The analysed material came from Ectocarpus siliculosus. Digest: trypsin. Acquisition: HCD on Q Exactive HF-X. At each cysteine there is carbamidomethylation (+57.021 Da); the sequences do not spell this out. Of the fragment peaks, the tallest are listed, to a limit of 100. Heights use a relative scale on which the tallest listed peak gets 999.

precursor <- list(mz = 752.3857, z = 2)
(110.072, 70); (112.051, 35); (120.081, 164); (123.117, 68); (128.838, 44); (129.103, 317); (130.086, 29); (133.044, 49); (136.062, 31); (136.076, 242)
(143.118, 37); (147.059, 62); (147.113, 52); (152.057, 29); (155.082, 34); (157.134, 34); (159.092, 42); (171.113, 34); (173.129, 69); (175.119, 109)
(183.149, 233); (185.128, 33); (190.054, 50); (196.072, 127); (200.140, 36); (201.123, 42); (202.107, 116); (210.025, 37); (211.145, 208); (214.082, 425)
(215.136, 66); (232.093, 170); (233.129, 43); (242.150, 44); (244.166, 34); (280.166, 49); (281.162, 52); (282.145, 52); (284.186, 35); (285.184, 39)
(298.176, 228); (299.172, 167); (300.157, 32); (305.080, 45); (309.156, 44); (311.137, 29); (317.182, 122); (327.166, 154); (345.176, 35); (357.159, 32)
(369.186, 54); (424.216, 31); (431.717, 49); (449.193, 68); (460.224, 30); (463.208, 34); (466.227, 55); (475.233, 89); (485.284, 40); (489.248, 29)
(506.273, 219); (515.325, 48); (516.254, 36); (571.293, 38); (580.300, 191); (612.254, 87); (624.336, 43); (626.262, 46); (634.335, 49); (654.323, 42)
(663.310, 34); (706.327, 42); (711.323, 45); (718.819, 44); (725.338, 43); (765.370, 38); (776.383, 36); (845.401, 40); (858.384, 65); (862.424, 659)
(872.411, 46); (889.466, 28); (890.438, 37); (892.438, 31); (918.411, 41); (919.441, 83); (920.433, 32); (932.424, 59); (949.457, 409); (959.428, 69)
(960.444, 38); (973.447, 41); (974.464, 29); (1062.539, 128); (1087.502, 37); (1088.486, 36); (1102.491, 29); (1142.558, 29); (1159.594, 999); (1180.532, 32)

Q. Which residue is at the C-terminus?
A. R (arginine).

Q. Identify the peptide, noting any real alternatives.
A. GSSLPLSPMQPSFR
Match confidence: 99%

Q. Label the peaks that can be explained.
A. 120.081 [imm(F)]; 173.129 [internal SL-CO]; 175.119 [y1]; 183.149 [internal LP-CO]; 201.123 [internal SL]; 211.145 [internal LP]; 214.082 [b3-H2O]; 232.093 [b3]; 280.166 [internal SLP-H2O]; 298.176 [internal SLP]; 317.182 [a4]; 327.166 [b4-H2O]; 345.176 [b4]; 357.159 [internal PMQ]; 424.216 [b5-H2O]; 431.717 [y7++]; 466.227 [y8-H2O++]; 475.233 [y8++]; 489.248 [y4-NH3]; 506.273 [y4]; 571.293 [y10-H2O++]; 580.300 [y10++]; 624.336 [b7-H2O]; 634.335 [y5]; 765.370 [y6]; 845.401 [y7-NH3]; 862.424 [y7]; 932.424 [y8-NH3]; 949.457 [y8]; 1062.539 [y9]; 1142.558 [y10-NH3]; 1159.594 [y10]